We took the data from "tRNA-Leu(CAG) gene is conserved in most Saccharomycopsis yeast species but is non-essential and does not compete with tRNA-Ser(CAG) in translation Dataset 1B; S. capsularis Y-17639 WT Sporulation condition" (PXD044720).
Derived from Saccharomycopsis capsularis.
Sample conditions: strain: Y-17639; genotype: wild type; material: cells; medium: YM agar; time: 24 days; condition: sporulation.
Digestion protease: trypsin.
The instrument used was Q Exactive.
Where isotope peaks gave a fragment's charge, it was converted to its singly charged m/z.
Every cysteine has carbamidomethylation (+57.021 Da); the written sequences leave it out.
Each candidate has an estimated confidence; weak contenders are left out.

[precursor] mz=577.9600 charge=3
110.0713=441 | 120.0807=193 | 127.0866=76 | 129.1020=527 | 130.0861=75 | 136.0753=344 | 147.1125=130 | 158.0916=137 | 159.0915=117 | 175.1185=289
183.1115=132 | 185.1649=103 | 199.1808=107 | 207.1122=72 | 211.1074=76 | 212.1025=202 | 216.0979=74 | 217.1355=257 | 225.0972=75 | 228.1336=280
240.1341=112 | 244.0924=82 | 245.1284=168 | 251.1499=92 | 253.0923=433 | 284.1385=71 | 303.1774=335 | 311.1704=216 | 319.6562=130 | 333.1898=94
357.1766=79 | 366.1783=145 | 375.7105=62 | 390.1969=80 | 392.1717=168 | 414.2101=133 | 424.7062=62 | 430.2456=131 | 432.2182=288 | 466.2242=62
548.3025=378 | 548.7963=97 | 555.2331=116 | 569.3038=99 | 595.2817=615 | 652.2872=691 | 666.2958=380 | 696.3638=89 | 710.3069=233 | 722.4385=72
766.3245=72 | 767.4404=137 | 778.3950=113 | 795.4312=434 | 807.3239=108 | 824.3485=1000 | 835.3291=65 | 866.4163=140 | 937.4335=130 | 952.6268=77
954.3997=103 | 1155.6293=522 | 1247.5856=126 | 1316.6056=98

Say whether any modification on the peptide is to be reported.
No modifications to list.

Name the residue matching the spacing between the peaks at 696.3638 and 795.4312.
Observed difference: 99.0674. Matching residue: valine (V). Residue mass: 99.0684.

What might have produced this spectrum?
LNEKPNVINDYEAGR
How sure: 0.99
Runners-up: none in contention

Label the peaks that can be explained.
mz,ion
175.1185,y1
303.1774,y3
432.2182,y4
595.2817,y5
710.3069,y6
824.3485,y7
937.4335,y8
1247.5856,y11
228.1336,b2
357.1766,b3
696.3638,b6
795.4312,b7
158.0916,y1-NH3
414.2101,y4-H2O
807.3239,y7-NH3
211.1074,b2-NH3
767.4404,a7
311.1704,int. PNV
136.0753,immonium Y

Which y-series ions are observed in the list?
y1, y3, y4, y5, y6, y7, y8 and y11.

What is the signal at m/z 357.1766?
Peak at m/z 357.1766, assigned b3: the first 3 residues (LNE), charge 1+.